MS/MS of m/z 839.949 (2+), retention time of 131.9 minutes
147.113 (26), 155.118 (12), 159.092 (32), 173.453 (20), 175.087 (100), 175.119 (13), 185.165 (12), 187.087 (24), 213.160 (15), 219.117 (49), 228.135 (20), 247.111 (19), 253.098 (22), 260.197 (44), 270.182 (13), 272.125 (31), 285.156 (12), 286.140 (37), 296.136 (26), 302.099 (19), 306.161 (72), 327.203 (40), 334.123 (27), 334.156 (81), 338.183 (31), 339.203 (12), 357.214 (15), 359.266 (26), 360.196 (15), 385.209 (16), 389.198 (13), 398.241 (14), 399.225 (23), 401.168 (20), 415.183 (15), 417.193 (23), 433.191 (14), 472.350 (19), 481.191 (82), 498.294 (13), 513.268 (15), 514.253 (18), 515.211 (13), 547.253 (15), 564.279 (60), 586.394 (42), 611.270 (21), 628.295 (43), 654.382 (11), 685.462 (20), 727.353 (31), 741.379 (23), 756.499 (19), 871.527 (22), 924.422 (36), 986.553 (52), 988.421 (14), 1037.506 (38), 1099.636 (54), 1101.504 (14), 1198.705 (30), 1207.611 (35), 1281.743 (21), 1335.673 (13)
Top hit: FWM(ox)VLDDAVNLVLK (prob. 99%)
PTMs: oxidation on M3 | Calculated monoisotopic mass: 1677.8800 Da | Intensity explained: 48% | Bonds covered: 12 of 13 | Protein: UDP-N-acetylglucosamine 4,6-dehydratase (pseB, D5RFG3) | Position in protein: 207-220 | Species: Fusobacterium nucleatum | Neutral mass: 1677.883 Da | Stretches of unproven order: F1-W2
Assignments: y1 147.113, immonium W 159.092, y2 260.197, int AVN 285.156, int DAV 286.140, int DDA 302.099, a2 306.161, int VNL 327.203, b2 334.156, y3 359.266, int M(ox)VL 360.196, int AVNL 398.241, int DDAV 401.168, int LDDA 415.183, b3-CH4SO 417.193, int WM(ox)V 433.191, y4 472.350, b3 481.191, y5 586.394, y6 685.462, y7 756.499, y8 871.527, y9 986.553, y10 1099.636, y11 1198.705, y12-CH4SO 1281.743

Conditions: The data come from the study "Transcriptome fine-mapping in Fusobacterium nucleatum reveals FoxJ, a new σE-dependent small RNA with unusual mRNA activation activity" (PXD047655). The sample derives from Fusobacterium nucleatum subsp. nucleatum ATCC 23726. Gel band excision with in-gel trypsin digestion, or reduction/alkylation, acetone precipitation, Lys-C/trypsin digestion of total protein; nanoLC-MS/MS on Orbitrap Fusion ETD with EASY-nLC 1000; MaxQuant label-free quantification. Recorded for this sample: strain: ATCC 23726; material: cells; genome: NZ_CP028109.1. Protease: trypsin. Tandem mass spectra were obtained on Orbitrap Fusion by means of HCD fragmentation.